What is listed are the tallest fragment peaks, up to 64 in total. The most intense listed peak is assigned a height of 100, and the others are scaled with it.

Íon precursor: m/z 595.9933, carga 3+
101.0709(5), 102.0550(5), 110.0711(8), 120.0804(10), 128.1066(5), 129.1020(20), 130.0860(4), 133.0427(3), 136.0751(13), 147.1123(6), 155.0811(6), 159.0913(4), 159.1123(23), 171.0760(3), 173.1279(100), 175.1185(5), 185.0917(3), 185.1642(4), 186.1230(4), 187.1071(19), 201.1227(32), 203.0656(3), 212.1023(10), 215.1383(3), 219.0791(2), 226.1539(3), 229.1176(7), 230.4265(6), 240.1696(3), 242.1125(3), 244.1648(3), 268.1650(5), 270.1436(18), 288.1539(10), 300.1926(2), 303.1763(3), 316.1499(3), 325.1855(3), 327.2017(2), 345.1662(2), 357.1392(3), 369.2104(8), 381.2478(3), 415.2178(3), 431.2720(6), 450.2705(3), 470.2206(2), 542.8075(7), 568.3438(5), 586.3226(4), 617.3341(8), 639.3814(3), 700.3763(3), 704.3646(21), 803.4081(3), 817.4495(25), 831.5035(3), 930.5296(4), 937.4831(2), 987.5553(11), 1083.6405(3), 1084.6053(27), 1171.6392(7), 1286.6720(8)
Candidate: SISVIDSPGILSGEKQR
Est. probability: 99%
Lower-ranked matches: none in contention
Molecular formula: C76H132N22O27 | Theoretical neutral mass: 1784.9632 Da | Precursor error: -2.9 ppm | Intensity explained: 73% | Backbone bonds with an ion: 14 of 16 | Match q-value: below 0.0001 | Neutral mass: 1784.958 Da | Stretches of unproven order: S1-I2, G13-E14
Marked peaks:
a2 173.1279
b2 201.1227
y10 1084.6053
y7 817.4495
internal-SV-28 159.1123
y6 704.3646
internal-SV 187.1071
b3-18 270.1436
y9 987.5553
b3 288.1539
y12 1286.6720
b4-18 369.2104
y5 617.3341
y11 1171.6392
internal-ID 229.1176
y10(2+) 542.8075
internal-PG 155.0811
y3 431.2720
imm Q 101.0709
y1 175.1185
imm E 102.0550
internal-PGI 268.1650
y8 930.5296
y11(2+) 586.3226
internal-SP 185.0917
internal-SPG 242.1125
internal-DS 203.0656
internal-IDS 316.1499
internal-PGIL 381.2478
y13(2+) 700.3763
internal-SVID 415.2178
internal-DSPG 357.1392
y2 303.1763
internal-ISV 300.1926

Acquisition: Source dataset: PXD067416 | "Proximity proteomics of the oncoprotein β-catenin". The sample is from Homo sapiens. Sample conditions: strain: HEK293T; material: cells, streptavidin pull-down of biotinylated proteins; treatment: biotin; dose: 500 µM biotin; time: 3 h biotin labelling; medium: DMEM with 10% fetal bovine serum. Protease used: trypsin. Peptides were fragmented with HCD and the spectra were recorded on LTQ Orbitrap Velos.